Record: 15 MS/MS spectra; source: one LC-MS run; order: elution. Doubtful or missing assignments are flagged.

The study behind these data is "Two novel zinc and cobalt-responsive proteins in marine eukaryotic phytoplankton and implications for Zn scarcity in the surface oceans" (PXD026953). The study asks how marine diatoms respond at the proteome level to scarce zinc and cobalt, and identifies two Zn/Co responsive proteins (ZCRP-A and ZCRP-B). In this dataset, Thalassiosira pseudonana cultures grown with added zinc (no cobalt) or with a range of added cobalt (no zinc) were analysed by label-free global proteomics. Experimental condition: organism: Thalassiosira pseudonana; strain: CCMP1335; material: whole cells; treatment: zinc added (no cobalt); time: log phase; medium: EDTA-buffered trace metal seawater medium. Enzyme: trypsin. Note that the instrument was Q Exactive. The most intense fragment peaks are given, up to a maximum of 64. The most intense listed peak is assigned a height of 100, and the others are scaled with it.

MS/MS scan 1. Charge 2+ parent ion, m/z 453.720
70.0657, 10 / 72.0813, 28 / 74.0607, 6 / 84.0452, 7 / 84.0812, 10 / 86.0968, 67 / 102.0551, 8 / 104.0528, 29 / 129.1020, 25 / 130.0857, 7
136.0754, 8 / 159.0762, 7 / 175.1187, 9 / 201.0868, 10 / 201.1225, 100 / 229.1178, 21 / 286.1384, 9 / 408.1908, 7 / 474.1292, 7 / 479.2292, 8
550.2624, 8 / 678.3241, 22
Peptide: DLGAAAC[Carbamidomethyl]TK
Certainty: probable
Other candidates: -
Formula: C36H63N11O14S
Calculated mass: 905.4277 Da
Residues whose order the peaks leave open: D1-L2, C7-K9
What each peak is: 74.0607 is imm. T, 84.0812 is imm. K-NH3, 86.0968 is imm. L/I, 129.1020 is y1-H2O, 130.0857 is y1-NH3, 201.1225 is a2, 229.1178 is b2, 286.1384 is b3, 408.1908 is y3, 479.2292 is y4, 550.2624 is y5, 678.3241 is y7

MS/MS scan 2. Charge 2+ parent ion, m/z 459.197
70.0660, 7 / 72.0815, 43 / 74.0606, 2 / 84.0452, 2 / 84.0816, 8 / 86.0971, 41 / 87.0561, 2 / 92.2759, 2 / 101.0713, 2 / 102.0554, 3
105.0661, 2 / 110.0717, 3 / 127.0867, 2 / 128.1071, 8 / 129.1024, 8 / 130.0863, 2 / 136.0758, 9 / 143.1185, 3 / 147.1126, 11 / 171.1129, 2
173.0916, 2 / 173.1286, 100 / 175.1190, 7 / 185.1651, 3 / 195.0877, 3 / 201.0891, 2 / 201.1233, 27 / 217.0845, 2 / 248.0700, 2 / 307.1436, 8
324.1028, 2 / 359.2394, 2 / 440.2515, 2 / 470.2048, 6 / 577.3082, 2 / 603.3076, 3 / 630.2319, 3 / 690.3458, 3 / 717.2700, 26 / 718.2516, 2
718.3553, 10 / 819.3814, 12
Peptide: SLSC[Carbamidomethyl]YC[Carbamidomethyl]K
Certainty: confident
Other candidates: -
Formula: C37H60N10O13S2
Calculated mass: 916.3783 Da
Residues whose order the peaks leave open: S1-L2
What each peak is: 84.0816 is imm. K-NH3, 86.0971 is imm. L/I, 129.1024 is y1-H2O, 130.0863 is y1-NH3, 136.0758 is imm. Y, 147.1126 is y1, 173.1286 is a2, 201.1233 is b2, 248.0700 is int SC[Carbamidomethyl], 307.1436 is y2, 324.1028 is int C[Carbamidomethyl]Y, 470.2048 is y3, 630.2319 is y4, 717.2700 is y5

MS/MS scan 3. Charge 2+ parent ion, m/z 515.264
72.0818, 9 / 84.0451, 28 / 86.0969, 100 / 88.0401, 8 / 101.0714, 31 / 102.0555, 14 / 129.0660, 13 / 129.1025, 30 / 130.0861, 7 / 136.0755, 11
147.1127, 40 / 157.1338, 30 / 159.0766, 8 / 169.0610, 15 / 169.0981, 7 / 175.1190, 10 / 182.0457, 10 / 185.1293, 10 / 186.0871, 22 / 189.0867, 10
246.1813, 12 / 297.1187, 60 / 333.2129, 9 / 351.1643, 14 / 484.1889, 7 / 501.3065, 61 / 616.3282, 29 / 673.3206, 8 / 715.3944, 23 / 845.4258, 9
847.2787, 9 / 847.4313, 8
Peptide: EGQVDPASVK
Certainty: confident
Other candidates: -
Formula: C43H72N12O17
Calculated mass: 1028.5138 Da
Residues whose order the peaks leave open: E1-Q3, P6-A7
What each peak is: 72.0818 is imm. V, 84.0451 is imm. E-H2O, 88.0401 is imm. D, 101.0714 is imm. Q, 102.0555 is a1, 129.1025 is y1-H2O, 130.0861 is y1-NH3, 147.1127 is y1, 159.0766 is a2, 169.0610 is b2-H2O, 169.0981 is int PA, 186.0871 is int GQ, 246.1813 is y2, 297.1187 is b3-H2O, 333.2129 is y3, 501.3065 is y5, 616.3282 is y6, 715.3944 is y7

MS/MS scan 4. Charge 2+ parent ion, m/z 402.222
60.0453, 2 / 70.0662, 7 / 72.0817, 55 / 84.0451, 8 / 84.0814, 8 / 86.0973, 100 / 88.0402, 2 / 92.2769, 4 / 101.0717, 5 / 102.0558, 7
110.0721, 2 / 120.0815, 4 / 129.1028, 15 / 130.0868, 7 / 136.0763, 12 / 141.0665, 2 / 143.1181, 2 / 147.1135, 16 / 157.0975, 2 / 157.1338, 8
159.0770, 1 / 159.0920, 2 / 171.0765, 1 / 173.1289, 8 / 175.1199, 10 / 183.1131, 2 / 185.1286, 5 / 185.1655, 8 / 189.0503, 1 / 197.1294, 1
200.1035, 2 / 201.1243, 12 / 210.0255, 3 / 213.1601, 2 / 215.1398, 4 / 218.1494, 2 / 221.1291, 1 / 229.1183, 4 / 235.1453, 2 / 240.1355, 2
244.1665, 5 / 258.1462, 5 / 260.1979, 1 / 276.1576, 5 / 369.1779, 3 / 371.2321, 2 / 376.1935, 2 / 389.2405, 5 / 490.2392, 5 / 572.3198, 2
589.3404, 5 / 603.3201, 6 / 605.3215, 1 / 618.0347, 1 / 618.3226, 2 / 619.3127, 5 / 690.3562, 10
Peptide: TVIGGSNR
Certainty: possible
Other candidates: -
What each peak is: 60.0453 is imm. S, 72.0817 is imm. V, 86.0973 is imm. L/I, 173.1289 is a2, 175.1199 is y1, 183.1131 is b2-H2O, 185.1655 is int VI-CO, 201.1243 is b2, 213.1601 is int VI, 371.2321 is b4, 376.1935 is y3, 490.2392 is y5, 603.3201 is y6

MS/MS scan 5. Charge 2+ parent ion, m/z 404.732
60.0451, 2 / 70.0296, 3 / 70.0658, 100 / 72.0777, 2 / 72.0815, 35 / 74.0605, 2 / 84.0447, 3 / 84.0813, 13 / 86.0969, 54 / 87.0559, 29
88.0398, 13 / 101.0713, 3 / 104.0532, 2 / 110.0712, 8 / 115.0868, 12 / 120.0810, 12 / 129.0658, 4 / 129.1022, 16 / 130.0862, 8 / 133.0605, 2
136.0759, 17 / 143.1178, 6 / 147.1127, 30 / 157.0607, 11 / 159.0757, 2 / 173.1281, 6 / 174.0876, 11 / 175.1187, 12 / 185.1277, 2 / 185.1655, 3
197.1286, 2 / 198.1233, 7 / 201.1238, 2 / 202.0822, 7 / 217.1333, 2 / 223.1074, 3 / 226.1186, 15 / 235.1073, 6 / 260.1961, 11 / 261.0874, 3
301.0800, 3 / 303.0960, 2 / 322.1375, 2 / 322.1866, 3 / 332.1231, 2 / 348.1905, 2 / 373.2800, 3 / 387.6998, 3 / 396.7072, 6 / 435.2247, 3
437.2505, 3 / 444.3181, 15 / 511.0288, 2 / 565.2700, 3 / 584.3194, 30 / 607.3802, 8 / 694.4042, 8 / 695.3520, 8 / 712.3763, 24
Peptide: NSYALIK
Certainty: probable
Other candidates: -
Formula: C37H61N9O11
Calculated mass: 807.4491 Da
Residues whose order the peaks leave open: N1-S2
What each peak is: 60.0451 is imm. S, 84.0813 is imm. K-NH3, 86.0969 is imm. L/I, 87.0559 is a1, 129.1022 is y1-H2O, 130.0862 is y1-NH3, 136.0759 is imm. Y, 147.1127 is y1, 174.0876 is a2, 202.0822 is b2, 260.1961 is y2, 322.1375 is int SYA, 348.1905 is int YAL, 373.2800 is y3, 435.2247 is int SYAL, 444.3181 is y4, 607.3802 is y5

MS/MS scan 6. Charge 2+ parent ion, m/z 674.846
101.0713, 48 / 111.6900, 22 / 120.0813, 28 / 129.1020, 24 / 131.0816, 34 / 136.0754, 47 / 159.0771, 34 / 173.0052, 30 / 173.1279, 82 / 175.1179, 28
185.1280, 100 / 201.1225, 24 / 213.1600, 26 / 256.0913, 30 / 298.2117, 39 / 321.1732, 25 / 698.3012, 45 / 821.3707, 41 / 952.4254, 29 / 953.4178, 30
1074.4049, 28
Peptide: AIIVMSESGNTAR
Certainty: probable
Other candidates: -
Formula: C55H97N17O20S
Calculated mass: 1347.6816 Da
Residues whose order the peaks leave open: A1-I2, S6-A12
What each peak is: 175.1179 is y1, 185.1280 is b2, 298.2117 is b3, 821.3707 is y8, 952.4254 is y9

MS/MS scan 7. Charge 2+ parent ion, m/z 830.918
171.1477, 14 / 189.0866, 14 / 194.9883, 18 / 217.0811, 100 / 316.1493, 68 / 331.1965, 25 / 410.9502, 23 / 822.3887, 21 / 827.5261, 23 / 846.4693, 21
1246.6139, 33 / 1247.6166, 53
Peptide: SEVVGDEVAITTEPSK
Certainty: probable
Other candidates: -
Formula: C70H117N17O29
Calculated mass: 1659.8203 Da
Residues whose order the peaks leave open: S1-E2, G5-E13, P14-K16
What each peak is: 189.0866 is a2, 217.0811 is b2, 316.1493 is b3, 331.1965 is y3, 1246.6139 is y12

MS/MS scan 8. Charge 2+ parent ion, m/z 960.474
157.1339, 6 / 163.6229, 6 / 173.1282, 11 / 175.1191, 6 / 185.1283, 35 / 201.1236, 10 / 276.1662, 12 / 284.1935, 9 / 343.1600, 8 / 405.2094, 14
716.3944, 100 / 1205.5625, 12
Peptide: AIVGADTSDM[Oxidation]NLPTLETR
Certainty: probable
Other candidates: -
Formula: C79H134N22O31S
Calculated mass: 1918.9306 Da
Residues whose order the peaks leave open: A1-I2, G4-L12, P13-L15
What each peak is: 157.1339 is a2, 175.1191 is y1, 185.1283 is b2, 276.1662 is y2, 284.1935 is b3, 343.1600 is int VGAD, 405.2094 is y3, 716.3944 is y6

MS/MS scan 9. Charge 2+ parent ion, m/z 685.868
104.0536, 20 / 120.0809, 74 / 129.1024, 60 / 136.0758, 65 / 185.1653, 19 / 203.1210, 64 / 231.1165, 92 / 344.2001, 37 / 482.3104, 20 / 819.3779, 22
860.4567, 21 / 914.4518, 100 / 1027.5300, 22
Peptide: MVLIASNC[Carbamidomethyl]PPLR
Certainty: probable
Other candidates: -
Formula: C59H103N17O16S2
Calculated mass: 1369.7210 Da
Residues whose order the peaks leave open: M1-V2, A5-C8, P9-R12
What each peak is: 104.0536 is imm. M, 203.1210 is a2, 231.1165 is b2, 344.2001 is b3, 482.3104 is y4, 914.4518 is y8, 1027.5300 is y9

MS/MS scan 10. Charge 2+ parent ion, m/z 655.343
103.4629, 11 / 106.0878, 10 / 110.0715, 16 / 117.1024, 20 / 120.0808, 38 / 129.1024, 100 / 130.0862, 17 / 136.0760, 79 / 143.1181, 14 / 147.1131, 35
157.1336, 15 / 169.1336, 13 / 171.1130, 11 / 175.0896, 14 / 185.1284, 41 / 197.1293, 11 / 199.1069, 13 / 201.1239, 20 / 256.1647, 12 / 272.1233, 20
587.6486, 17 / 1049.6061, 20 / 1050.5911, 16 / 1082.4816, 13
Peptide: unidentified

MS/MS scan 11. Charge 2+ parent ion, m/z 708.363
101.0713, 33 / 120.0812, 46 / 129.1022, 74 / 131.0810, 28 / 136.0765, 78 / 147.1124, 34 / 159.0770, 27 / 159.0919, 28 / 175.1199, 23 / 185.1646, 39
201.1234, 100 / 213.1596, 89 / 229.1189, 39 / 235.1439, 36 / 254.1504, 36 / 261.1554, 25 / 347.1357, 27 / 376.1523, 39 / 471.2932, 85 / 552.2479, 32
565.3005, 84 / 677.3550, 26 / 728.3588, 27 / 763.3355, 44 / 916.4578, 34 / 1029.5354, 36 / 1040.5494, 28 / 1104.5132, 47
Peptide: GTLDLDVC[Carbamidomethyl]APLNK
Certainty: confident
Other candidates: -
Formula: C60H102N16O21S
Calculated mass: 1414.7126 Da
Residues whose order the peaks leave open: G1-T2, L3-D4, D6-A9, P10-L11
What each peak is: 129.1022 is y1-H2O, 131.0810 is a2, 147.1124 is y1, 159.0770 is b2, 254.1504 is b3-H2O, 261.1554 is y2, 471.2932 is y4, 916.4578 is y8, 1029.5354 is y9

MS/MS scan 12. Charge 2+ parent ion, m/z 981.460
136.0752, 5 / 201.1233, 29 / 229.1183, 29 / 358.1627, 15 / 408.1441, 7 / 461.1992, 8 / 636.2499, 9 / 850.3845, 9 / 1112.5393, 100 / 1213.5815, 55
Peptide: DLEYDITPEAYTTFQR
Certainty: probable
Other candidates: -
Formula: C88H128N20O31
Calculated mass: 1960.9054 Da
Residues whose order the peaks leave open: D1-L2, Y4-D5, P8-R16
What each peak is: 136.0752 is imm. Y, 201.1233 is a2, 229.1183 is b2, 358.1627 is b3, 636.2499 is b5, 850.3845 is b7, 1112.5393 is y9, 1213.5815 is y10

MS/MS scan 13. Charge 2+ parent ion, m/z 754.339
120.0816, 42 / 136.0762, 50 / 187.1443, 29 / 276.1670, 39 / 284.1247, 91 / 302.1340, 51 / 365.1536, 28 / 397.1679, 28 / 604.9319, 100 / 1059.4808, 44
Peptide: DSVFYDLYNDTR
Certainty: probable
Other candidates: -
Formula: C67H94N16O24
Calculated mass: 1506.6627 Da
Residues whose order the peaks leave open: D1-V3, Y5-D10, T11-R12
What each peak is: 120.0816 is imm. F, 136.0762 is imm. Y, 276.1670 is y2, 284.1247 is b3-H2O, 302.1340 is b3, 1059.4808 is y8

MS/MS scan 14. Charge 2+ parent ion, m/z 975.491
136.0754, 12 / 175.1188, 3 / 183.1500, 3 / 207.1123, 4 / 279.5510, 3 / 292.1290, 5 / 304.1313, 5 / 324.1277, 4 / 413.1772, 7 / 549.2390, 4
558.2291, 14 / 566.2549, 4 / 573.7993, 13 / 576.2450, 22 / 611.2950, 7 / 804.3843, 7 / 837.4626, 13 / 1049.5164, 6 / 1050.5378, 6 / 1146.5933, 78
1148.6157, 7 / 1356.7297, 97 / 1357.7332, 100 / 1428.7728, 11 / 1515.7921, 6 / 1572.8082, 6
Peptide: YAGSGSAPLPPDLLSWYR
Certainty: probable
Other candidates: -
Formula: C91H132N22O26
Calculated mass: 1948.9683 Da
Residues whose order the peaks leave open: Y1-G3, S4-A7, P8-L9, P10-D12, S15-Y17
What each peak is: 136.0754 is imm. Y, 175.1188 is y1, 207.1123 is a2, 292.1290 is b3, 573.7993 is y9^2, 576.2450 is b7-H2O, 611.2950 is y4, 804.3843 is b9, 837.4626 is y6, 1146.5933 is y9, 1356.7297 is y11, 1357.7332 is y11 M+1

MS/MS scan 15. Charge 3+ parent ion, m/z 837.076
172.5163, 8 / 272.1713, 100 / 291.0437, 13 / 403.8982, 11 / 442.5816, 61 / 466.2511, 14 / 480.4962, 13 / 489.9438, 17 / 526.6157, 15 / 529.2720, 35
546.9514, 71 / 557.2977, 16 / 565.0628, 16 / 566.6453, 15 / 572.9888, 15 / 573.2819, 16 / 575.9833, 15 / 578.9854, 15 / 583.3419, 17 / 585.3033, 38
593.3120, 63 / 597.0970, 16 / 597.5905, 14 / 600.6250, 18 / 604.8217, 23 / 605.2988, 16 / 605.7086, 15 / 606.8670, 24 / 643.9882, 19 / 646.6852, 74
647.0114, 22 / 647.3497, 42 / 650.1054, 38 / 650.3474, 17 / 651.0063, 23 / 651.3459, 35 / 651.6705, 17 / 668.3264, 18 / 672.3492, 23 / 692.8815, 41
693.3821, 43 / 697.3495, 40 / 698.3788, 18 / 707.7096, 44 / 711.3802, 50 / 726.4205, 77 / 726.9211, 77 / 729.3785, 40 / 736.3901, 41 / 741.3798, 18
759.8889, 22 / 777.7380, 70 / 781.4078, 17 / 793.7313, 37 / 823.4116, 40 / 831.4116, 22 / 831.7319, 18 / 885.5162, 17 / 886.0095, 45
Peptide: no reliable match